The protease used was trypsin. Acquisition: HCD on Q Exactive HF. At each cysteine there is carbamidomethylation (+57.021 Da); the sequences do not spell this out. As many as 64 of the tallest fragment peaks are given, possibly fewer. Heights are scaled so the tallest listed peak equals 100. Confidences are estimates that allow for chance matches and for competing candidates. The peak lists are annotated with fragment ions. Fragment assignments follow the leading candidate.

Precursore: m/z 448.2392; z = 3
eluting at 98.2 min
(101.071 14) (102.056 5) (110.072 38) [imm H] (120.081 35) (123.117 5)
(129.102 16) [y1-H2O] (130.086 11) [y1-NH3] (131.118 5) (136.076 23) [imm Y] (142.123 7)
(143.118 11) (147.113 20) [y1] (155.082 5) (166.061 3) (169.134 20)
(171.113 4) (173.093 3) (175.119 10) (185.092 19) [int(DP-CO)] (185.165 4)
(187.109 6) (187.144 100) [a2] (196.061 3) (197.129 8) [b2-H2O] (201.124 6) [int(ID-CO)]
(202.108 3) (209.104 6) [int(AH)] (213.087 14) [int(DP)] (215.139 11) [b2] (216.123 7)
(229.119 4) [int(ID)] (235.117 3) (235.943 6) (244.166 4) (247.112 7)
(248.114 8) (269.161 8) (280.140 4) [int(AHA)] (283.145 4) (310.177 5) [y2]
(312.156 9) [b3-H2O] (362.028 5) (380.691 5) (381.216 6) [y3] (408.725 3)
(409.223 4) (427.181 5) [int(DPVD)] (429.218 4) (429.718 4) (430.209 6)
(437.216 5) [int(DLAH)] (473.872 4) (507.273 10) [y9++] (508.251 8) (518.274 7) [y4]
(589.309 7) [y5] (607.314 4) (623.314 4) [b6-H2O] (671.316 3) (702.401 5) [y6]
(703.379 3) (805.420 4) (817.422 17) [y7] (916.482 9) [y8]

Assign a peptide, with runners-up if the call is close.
{"TIDPVDLAHAYK": "99%"}

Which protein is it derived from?
p-GlycoProtein related (pgp-5, Q17645, Caenorhabditis elegans), residues 76 to 87.

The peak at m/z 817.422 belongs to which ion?
The m/z 817.422 peak is y7, meaning the last 7 residues (DLAHAYK), charge 1+.

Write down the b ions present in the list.
b2.